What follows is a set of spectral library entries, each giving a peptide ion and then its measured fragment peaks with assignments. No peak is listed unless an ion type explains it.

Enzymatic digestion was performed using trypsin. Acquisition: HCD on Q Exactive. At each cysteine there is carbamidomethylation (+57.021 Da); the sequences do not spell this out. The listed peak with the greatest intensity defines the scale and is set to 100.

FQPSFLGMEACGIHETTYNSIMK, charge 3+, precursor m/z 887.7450
	314.150 100 internal PSF-H2O
	332.161 86 internal PSF
	276.134 84 b2
	1223.568 76 y10
	278.154 69 y2
	259.108 62 b2-NH3
	1086.514 40 y9
	971.428 33 y17(2+)
	1625.749 29 y14+i
	1028.472 28 y18(2+)+i
	1941.852 27 y17
	592.315 26 y5
	1393.680 25 y12
	957.476 23 y8
	1553.716 22 y13
	755.377 21 y6
	612.291 20 y10(2+)
	877.400 20 y15(2+)
	856.425 20 y7
	1624.750 20 y14
	1027.970 19 y18(2+)
	478.271 19 y4
	389.149 17 internal GMEA
	445.245 16 internal PSFL
Estimated confidence: almost certain, 99%